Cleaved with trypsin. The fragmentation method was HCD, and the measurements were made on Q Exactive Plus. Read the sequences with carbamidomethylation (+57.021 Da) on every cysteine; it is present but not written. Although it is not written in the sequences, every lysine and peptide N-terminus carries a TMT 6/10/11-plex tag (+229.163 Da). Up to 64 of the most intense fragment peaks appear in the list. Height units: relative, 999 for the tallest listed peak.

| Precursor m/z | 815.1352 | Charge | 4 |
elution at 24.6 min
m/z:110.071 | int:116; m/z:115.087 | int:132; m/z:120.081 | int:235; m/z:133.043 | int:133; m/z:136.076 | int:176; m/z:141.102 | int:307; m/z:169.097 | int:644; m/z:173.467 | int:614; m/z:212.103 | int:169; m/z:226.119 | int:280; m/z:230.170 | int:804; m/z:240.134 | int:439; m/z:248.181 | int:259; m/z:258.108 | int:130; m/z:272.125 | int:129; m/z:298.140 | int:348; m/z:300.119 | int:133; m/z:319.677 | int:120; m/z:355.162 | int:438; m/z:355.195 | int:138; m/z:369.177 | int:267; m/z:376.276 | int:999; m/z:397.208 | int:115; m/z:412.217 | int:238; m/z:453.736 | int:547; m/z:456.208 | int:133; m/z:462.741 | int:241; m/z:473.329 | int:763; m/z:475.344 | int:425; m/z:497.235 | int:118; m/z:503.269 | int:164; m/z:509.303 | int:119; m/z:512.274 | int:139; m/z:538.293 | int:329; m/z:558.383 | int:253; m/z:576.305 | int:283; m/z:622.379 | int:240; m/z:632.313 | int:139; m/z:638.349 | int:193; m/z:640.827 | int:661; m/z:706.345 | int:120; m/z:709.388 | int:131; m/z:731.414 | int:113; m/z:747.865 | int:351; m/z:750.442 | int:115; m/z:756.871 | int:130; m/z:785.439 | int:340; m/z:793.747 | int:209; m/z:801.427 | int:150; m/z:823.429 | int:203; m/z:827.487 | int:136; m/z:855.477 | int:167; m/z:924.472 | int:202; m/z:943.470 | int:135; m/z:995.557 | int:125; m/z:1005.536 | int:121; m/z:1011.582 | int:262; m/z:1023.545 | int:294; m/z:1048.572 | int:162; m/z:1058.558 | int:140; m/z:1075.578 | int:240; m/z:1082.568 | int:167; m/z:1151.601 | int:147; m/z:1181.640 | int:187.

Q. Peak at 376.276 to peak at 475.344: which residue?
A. The spacing comes out at 99.068. That corresponds to valine (V), residue mass 99.068.

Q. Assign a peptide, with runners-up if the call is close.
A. AAHEANTVQEMTM(ox)SCFEPNNQM(ox)VK, 0.98

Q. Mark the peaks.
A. 376.276 -> y1 | 475.344 -> y2 | 622.379 -> y3 | 750.442 -> y4 | 1075.578 -> y7 | 538.293 -> y7^2+ | 509.303 -> b3 | 638.349 -> b4 | 319.677 -> b4^2+ | 709.388 -> b5 | 355.195 -> b5^2+ | 823.429 -> b6 | 412.217 -> b6^2+ | 924.472 -> b7 | 462.741 -> b7^2+ | 1023.545 -> b8 | 512.274 -> b8^2+ | 1151.601 -> b9 | 576.305 -> b9^2+ | 640.827 -> b10^2+ | 706.345 -> b11^2+ | 756.871 -> b12^2+ | 558.383 -> y3-CH4SO | 1011.582 -> y7-CH4SO | 1058.558 -> y7-NH3 | 453.736 -> b7-H2O^2+ | 1005.536 -> b8-H2O | 503.269 -> b8-H2O^2+ | 632.313 -> b10-NH3^2+ | 747.865 -> b12-H2O^2+ | 212.103 -> internal PN | 258.108 -> internal QE | 110.071 -> Imm-H | 120.081 -> Imm-F | 133.043 -> Imm-C(cam) | 230.170 -> whole tag

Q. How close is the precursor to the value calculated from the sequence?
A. The calculated value is m/z 815.1329, and the resulting error is +2.8 ppm.

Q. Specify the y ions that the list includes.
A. y1, y2, y3, y4 and y7.

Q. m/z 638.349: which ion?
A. m/z: 638.349 | Ion: b4 | Description: the first 4 residues (AAHE), charge 1+